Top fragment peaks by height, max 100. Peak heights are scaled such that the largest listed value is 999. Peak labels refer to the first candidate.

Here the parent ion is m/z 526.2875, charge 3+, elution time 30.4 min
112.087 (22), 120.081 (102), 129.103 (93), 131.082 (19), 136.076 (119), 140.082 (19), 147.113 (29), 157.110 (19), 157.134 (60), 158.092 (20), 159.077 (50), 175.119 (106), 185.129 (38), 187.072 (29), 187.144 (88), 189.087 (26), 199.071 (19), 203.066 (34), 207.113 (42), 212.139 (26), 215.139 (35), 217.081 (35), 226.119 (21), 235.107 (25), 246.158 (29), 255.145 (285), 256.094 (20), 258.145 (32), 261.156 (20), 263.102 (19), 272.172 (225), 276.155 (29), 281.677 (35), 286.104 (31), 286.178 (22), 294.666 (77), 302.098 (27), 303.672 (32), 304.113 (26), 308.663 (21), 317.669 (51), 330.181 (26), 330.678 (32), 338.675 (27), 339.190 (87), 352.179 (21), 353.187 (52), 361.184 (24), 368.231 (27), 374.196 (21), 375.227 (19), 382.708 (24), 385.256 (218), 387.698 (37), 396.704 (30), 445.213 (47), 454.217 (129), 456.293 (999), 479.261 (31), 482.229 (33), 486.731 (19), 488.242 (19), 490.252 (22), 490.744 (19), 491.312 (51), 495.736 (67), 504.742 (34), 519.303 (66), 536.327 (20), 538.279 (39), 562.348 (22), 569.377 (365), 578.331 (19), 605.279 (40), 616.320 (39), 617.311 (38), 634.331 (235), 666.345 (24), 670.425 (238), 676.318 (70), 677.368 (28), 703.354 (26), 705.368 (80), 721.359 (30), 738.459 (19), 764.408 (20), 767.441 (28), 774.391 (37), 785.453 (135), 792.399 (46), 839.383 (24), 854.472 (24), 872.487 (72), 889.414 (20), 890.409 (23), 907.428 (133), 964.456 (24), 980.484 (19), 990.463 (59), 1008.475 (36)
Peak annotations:
| m/z | ion |
|---|---|
| 175.12 | y1 +R |
| 272.17 | y2 +P |
| 385.26 | y3 +L |
| 456.29 | y4 +A |
| 569.38 | y5 +L |
| 670.43 | y6 +T |
| 785.45 | y7 +D |
| 872.49 | y8 +S |
| 519.30 | b4 |
| 634.33 | b5 +D |
| 317.67 | b5^2 |
| 705.37 | b6 +A |
| 353.19 | b6^2 |
| 792.40 | b7 +S |
| 396.70 | b7^2 |
| 907.43 | b8 +D |
| 454.22 | b8^2 |
| 1008.48 | b9 +T |
| 504.74 | b9^2 |
| 157.11 | y1-H2O |
| 158.09 | y1-NH3 |
| 255.15 | y2-NH3 |
| 368.23 | y3-NH3 |
| 767.44 | y7-H2O |
| 854.47 | y8-H2O |
| 616.32 | b5-H2O |
| 308.66 | b5-H2O^2 |
| 774.39 | b7-H2O |
| 387.70 | b7-H2O^2 |
| 889.41 | b8-H2O |
| 890.41 | b8-NH3 |
| 445.21 | b8-H2O^2 |
| 990.46 | b9-H2O |
| 495.74 | b9-H2O^2 |
| 491.31 | a4 |
| 764.41 | a7 |
| 980.48 | a9 |
| 131.08 | int AS-CO |
| 157.13 | int LA-CO |
| 159.08 | int AS |
| 185.13 | int LA |
| 187.07 | int DA |
| 187.14 | int TL-CO |
| 189.09 | int DT-CO |
| 199.07 | int DT-H2O |
| 203.07 | int SD |
| 207.11 | int SF-CO |
| 215.14 | int TL |
| 217.08 | int DT |
| 235.11 | int SF |
| 263.10 | int FD |
| 286.10 | int SDT-H2O |
| 286.18 | int TLA |
| 304.11 | int SDT |
| 112.09 | immonium R-NH3 |
| 120.08 | immonium F |
Leading candidate: RKSFDASDTLALPR
Reliability: 99%
Elemental formula: C68H113N21O22; Precursor error: +2.4 ppm; Residues the ladder does not order: R1-F4

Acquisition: Fragmentation: HCD. Sample: chemically synthesised peptides.